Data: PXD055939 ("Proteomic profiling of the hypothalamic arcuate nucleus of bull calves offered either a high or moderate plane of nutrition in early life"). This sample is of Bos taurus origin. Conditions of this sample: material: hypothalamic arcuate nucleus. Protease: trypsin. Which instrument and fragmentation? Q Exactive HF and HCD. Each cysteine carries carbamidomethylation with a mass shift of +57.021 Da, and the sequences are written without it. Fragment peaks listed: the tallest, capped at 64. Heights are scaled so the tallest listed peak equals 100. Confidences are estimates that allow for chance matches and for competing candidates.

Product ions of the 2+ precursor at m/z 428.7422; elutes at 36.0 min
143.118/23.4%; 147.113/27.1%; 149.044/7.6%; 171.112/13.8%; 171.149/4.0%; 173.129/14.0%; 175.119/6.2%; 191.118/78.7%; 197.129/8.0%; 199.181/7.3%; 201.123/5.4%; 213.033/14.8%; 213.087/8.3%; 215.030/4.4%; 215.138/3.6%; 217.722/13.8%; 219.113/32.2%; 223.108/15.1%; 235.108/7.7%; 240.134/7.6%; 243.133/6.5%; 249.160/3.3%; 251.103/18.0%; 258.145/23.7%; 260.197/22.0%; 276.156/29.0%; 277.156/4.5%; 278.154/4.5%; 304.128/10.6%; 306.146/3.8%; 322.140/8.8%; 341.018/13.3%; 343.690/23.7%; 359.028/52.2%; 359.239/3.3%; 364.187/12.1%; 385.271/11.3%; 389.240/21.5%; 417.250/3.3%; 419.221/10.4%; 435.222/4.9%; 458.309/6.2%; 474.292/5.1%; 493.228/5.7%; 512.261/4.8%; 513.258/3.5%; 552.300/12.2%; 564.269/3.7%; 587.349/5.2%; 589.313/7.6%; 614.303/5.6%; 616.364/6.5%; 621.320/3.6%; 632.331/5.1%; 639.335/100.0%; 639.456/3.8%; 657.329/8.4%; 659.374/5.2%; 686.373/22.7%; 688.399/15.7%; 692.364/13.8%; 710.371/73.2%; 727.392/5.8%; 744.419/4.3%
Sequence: VAPDVDLK
Estimated confidence: 0.99
Mods: none | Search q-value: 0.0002 | Neutral mass: 855.470 Da
What each peak is:
143.118/23.4% = a2; 147.113/27.1% = y1; 149.044/7.6% = ?; 171.112/13.8% = b2; 171.149/4.0% = ?; 173.129/14.0% = ?; 175.119/6.2% = ?; 191.118/78.7% = ?; 197.129/8.0% = ?; 199.181/7.3% = ?; 201.123/5.4% = ?; 213.033/14.8% = ?; 213.087/8.3% = ?; 215.030/4.4% = ?; 215.138/3.6% = ?; 217.722/13.8% = ?; 219.113/32.2% = ?; 223.108/15.1% = ?; 235.108/7.7% = ?; 240.134/7.6% = ?; 243.133/6.5% = ?; 249.160/3.3% = ?; 251.103/18.0% = ?; 258.145/23.7% = ?; 260.197/22.0% = y2; 276.156/29.0% = ?; 277.156/4.5% = ?; 278.154/4.5% = ?; 304.128/10.6% = ?; 306.146/3.8% = ?; 322.140/8.8% = ?; 341.018/13.3% = ?; 343.690/23.7% = y6^2; 359.028/52.2% = ?; 359.239/3.3% = ?; 364.187/12.1% = ?; 385.271/11.3% = ?; 389.240/21.5% = ?; 417.250/3.3% = ?; 419.221/10.4% = ?; 435.222/4.9% = ?; 458.309/6.2% = ?; 474.292/5.1% = y4; 493.228/5.7% = ?; 512.261/4.8% = ?; 513.258/3.5% = ?; 552.300/12.2% = ?; 564.269/3.7% = ?; 587.349/5.2% = ?; 589.313/7.6% = y5; 614.303/5.6% = ?; 616.364/6.5% = ?; 621.320/3.6% = ?; 632.331/5.1% = ?; 639.335/100.0% = ?; 639.456/3.8% = ?; 657.329/8.4% = ?; 659.374/5.2% = ?; 686.373/22.7% = y6; 688.399/15.7% = ?; 692.364/13.8% = b7-H2O; 710.371/73.2% = b7; 727.392/5.8% = ?; 744.419/4.3% = ?
Likely interfering peptide: FASYIEK, 2+, precursor 429.22. Ions: b2 219.113, y2 276.156, b3 306.146, y3 389.240, y4 552.300, y5 639.335